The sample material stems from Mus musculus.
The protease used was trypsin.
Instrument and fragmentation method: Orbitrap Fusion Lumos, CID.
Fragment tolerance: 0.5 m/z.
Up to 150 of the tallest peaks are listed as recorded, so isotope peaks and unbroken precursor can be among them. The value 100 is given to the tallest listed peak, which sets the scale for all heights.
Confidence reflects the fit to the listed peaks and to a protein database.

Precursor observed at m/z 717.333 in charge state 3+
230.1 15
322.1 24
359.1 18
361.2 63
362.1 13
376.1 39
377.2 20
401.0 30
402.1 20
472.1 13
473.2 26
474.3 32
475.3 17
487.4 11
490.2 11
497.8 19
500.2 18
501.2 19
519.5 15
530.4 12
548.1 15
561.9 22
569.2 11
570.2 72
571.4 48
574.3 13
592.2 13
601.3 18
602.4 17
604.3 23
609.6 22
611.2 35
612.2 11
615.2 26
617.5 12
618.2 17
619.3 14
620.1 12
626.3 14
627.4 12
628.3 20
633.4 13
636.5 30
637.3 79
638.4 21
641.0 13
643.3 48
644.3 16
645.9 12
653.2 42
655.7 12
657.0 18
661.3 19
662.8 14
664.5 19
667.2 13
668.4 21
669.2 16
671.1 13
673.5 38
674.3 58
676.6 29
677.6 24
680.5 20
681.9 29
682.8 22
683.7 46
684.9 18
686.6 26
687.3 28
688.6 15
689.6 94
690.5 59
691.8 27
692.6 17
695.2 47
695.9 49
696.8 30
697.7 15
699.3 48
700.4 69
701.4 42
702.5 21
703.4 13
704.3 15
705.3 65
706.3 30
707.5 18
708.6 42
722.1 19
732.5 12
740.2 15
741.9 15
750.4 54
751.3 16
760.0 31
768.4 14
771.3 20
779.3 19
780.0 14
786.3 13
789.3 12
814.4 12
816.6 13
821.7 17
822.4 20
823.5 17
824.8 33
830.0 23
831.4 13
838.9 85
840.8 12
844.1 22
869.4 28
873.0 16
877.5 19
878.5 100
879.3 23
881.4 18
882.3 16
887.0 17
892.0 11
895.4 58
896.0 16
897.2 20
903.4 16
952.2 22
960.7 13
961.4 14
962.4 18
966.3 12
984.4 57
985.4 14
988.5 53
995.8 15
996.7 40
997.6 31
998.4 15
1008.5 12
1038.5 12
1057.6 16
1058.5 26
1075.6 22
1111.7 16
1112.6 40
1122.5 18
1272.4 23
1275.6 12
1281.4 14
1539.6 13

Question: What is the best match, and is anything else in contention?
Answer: [+229.1629]-MEFLQC[+57.0215]QDEEHIGER
How sure: secure
Alternatives: none close

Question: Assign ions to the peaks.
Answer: 361.2 [b1 or y3] | 474.3 [y4] | 490.2 [b2] | 611.2 [y5] | 612.2 [y5+i] | 637.3 [b3 or y10^2] | 750.4 [b4] | 751.3 [b4+i] | 838.9 [b11^2] | 869.4 [y7] | 878.5 [b5] | 879.3 [b5+i] | 895.4 [y14^2 or b12^2] | 984.4 [y8] | 985.4 [y8+i] | 988.5 [b14^2] | 1038.5 [b6] | 1112.6 [y9] | 1539.6 [b10]